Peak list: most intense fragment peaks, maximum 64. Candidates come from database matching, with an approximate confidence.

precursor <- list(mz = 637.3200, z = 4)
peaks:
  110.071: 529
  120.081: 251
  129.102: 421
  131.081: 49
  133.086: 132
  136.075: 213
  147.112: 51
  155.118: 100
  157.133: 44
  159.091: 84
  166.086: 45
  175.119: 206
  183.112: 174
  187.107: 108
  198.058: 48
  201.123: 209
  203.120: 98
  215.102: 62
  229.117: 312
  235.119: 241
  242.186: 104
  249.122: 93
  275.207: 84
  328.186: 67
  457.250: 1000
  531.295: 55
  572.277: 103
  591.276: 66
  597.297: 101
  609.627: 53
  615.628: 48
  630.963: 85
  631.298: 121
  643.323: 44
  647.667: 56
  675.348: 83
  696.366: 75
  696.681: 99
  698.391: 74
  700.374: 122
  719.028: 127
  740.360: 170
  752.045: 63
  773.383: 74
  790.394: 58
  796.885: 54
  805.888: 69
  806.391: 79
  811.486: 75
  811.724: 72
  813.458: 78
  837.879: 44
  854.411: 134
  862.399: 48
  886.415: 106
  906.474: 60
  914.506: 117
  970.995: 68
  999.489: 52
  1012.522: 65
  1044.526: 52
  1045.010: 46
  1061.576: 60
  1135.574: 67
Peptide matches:
1. LDVMM(+15.99)ETENRLHFTIKDPANR (likely)
2. LDVM(+15.99)METENRLHFTIKDPANR (long shot)
Species: Homo sapiens | Measured neutral mass: 2545.251 Da
Fragment matches under the best match: 110.071 is imm(H) | 120.081 is imm(F) | 175.119 is y1 | 187.107 is DV-28 internal | 201.123 is a2 | 215.102 is DV internal | 229.117 is b2 | 242.186 is IK internal | 249.122 is FT internal | 328.186 is b3 | 457.250 is y4 | 531.295 is y9^2+ | 572.277 is y5 | 647.667 is y16^3+ | 696.681 is y17^3+ | 700.374 is y6 | 740.360 is y18^3+ | 773.383 is y19^3+ | 811.724 is y20^3+ | 813.458 is y7 | 906.474 is y15^2+ | 914.506 is y8 | 970.995 is y16^2+ | 1012.522 is y17-64^2+ | 1044.526 is y17^2+ | 1061.576 is y9

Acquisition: Organism of origin: Homo sapiens. Sample conditions: material: urine; clinical group: healthy; extract: protein fraction (ultrafiltration retentate, digested); fraction: fraction 7-9; method: LC-MS/MS, Q Exactive. Spectra were acquired by HCD fragmentation.